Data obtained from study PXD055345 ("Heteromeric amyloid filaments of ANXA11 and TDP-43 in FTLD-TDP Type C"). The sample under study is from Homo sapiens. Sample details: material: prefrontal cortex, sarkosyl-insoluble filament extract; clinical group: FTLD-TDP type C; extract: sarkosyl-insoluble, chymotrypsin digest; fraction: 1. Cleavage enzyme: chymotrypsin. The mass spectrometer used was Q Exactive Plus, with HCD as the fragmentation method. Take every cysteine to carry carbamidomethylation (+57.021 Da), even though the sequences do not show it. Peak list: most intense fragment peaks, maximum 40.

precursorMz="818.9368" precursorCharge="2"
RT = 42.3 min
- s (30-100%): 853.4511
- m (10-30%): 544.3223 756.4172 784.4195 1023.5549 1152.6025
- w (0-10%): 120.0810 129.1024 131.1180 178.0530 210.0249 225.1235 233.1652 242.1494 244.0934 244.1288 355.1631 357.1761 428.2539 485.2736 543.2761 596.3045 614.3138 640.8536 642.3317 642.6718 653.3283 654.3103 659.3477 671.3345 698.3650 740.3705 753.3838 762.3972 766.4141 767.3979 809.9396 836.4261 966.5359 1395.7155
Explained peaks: y4 (544.3223), y5 (659.3477), y7 (853.4511), y8 (966.5359), y9 (1023.5549), y10 (1152.6025), y11^2+ (640.8536), y12 (1395.7155), y12^2+ (698.3650), y13^2+ (762.3972), b2 (242.1494), b3 (357.1761), b4 (485.2736), b5 (614.3138), b6 (671.3345), b7 (784.4195), b13^2+ (753.3838), y7-17 (836.4261), b2-17 (225.1235), b5-18 (596.3045), b6-18 (653.3283), b6-17 (654.3103), b7-18 (766.4141), b7-17 (767.3979), precursor-18^2+ (809.9396), int(QD) (244.0934), int(DK) (244.1288)
Potential peptides:
1. IQDKEGIPPDQQRL, very high, 99%
Modifications: none; Chemical formula: C70H117N21O24; Precursor mass error: +0.6 ppm; Matched intensity: 80%; Bond coverage: 10 of 13; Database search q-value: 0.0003; Precursor neutral mass: 1635.859 Da; Specificity: one end was not made by the enzyme